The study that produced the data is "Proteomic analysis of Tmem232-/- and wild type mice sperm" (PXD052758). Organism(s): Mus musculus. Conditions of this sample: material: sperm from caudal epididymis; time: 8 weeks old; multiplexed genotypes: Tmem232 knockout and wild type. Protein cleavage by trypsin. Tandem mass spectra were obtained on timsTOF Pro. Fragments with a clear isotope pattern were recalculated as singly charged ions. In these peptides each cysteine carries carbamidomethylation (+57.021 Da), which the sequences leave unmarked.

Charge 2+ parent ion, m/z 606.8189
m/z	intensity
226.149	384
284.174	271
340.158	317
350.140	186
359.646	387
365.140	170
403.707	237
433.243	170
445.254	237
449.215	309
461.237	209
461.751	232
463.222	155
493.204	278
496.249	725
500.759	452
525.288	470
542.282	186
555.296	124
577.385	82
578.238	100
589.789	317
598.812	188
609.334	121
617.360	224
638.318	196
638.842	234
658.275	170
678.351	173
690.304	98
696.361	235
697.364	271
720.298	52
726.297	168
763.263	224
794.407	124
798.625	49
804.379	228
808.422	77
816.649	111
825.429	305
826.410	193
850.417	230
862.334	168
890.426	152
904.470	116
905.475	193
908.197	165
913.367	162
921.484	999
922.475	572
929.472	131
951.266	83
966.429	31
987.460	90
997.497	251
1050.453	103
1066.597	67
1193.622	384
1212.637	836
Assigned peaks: y2 +HK 284.174 | y4 +PD 496.249 | y5 +L 609.334 | y6 +S 696.361 | y8 +PQ 921.484 | y8 2+ 461.237 | y9 2+ +K 525.288 | b8 929.472 | y6-H2O 678.351 | y7-H2O 2+ 403.707 | y8-NH3 904.470 | precursor 1212.637
Likeliest peptide: YKPQSLPDHK (confident)
PTMs: none
Species: Mus musculus
Neutral mass: 1211.623 Da